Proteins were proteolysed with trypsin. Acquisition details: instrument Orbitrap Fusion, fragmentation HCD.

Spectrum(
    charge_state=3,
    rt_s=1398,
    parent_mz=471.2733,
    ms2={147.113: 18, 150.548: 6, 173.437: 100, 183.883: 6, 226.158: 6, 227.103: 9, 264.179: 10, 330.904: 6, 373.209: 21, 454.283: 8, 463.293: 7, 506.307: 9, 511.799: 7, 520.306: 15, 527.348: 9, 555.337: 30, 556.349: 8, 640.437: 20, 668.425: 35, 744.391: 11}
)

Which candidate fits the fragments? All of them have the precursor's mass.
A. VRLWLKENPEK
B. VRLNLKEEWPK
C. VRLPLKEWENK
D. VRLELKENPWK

A, VRLWLKENPEK.

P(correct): 0.99
Peak identities: 147.113 is y1 | 227.103 is int PE | 373.209 is y3 | 454.283 is b7-H2O++ | 511.799 is b8-NH3++ | 520.306 is b8++ | 527.348 is a4 | 555.337 is b4 | 668.425 is b5 | 744.391 is y6